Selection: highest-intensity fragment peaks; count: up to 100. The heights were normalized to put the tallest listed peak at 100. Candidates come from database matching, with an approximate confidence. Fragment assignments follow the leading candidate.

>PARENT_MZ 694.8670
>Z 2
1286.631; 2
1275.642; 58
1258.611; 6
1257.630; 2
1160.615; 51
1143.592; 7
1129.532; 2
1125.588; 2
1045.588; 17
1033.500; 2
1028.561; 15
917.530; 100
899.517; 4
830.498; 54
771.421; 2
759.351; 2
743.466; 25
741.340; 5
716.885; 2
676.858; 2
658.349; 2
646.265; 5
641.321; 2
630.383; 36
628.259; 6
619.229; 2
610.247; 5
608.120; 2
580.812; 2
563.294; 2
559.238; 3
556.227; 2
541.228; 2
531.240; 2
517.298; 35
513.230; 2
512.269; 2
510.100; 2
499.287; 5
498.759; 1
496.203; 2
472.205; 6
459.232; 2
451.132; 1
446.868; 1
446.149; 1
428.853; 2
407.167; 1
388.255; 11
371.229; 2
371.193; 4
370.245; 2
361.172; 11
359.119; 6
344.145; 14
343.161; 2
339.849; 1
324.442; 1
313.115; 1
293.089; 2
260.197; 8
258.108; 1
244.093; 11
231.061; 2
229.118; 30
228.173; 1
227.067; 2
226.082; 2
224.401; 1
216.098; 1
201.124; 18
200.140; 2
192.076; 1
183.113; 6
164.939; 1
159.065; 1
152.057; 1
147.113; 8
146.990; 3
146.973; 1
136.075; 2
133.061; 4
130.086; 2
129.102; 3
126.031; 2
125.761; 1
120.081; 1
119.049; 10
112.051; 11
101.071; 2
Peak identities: 147.113 (y1 +K), 260.197 (y2 +L), 388.255 (y3 +Q), 517.298 (y4 +E), 630.383 (y5 +I), 743.466 (y6 +L), 830.498 (y7 +S), 917.530 (y8 +S), 1045.588 (y9 +Q), 1160.615 (y10 +D), 580.812 (y10^2), 1275.642 (y11 +D), 229.118 (b2 +ID), 344.145 (b3 +D), 472.205 (b4 +Q), 559.238 (b5 +S), 646.265 (b6 +S), 759.351 (b7 +L), 1129.532 (b10 +IEQ), 129.102 (y1-H2O), 130.086 (y1-NH3), 370.245 (y3-H2O), 371.229 (y3-NH3), 499.287 (y4-H2O), 899.517 (y8-H2O), 1028.561 (y9-NH3), 1143.592 (y10-NH3), 1257.630 (y11-H2O), 1258.611 (y11-NH3), 541.228 (b5-H2O), 628.259 (b6-H2O), 741.340 (b7-H2O), 201.124 (a2), 531.240 (a5), 216.098 (internal QS), 231.061 (internal DD), 244.093 (internal DQ), 258.108 (internal EQ), 359.119 (internal DDQ), 371.193 (internal IEQ), 446.149 (internal DDQS), 101.071 (imm. Q)
Shortlist:
- IDDQSSLIEQLK: very strong, 99%
Theoretical neutral mass: 1387.7195 Da; Share of listed intensity explained: 83%; Cleavages seen: 11 of 11; Neutral mass: 1387.719 Da; Order not fixed by the main ion series: none

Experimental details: Taxonomy: Exaiptasia diaphana. Recorded for this sample: material: whole anemones; extract: TiO2 phosphopeptide enrichment after high pH fractionation. Digestion of the proteins employed trypsin. Fragment peaks have been charge-reduced to 1+ wherever their charge could be determined.